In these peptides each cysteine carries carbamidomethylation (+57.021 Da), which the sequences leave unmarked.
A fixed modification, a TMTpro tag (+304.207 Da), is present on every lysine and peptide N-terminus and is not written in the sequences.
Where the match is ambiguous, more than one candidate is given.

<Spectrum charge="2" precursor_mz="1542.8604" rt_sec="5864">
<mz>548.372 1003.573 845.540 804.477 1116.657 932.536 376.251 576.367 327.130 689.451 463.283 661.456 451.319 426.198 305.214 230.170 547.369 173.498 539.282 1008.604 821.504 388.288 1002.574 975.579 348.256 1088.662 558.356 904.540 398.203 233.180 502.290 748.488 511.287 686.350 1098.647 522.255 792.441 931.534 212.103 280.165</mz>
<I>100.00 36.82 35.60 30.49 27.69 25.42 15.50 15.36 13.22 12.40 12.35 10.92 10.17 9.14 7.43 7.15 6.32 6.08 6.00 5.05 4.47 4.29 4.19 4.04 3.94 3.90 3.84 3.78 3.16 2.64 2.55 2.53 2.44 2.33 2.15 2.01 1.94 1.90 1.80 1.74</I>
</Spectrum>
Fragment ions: [(451.319, "y1"), (548.372, "y2"), (661.456, "y3"), (748.488, "y4"), (845.540, "y5"), (1008.604, "y6"), (376.251, "b1"), (463.283, "b2"), (576.367, "b3"), (689.451, "b4"), (804.477, "b5"), (932.536, "b6"), (1003.573, "b7"), (1116.657, "b8"), (558.356, "b3-H2O"), (1098.647, "b8-H2O"), (348.256, "a1"), (904.540, "a6"), (975.579, "a7"), (1088.662, "a8"), (212.103, "PN internal"), (327.130, "PND internal"), (426.198, "PNDV internal"), (539.282, "PNDVL internal"), (686.350, "PNDVLF internal"), (305.214, "cleaved tag")]
Sequence: ASLLDQALPNDVLFSSTYPSLPK [99%]
Molecular formula: C129[13C]14H228N28[15N]4O42
Precursor error: +0.7 ppm
Intensity explained: 89%
Bond coverage: 14 of 22
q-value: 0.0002
Species: Rattus norvegicus
Observed mass: 3083.706 Da
Order not shown by the fragments: P9-T17

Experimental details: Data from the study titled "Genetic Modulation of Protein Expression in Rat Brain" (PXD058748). Biological source: Rattus norvegicus. Conditions of this sample: material: whole brain. Enzyme: trypsin. The instrument was Orbitrap Fusion, and the fragmentation method was HCD.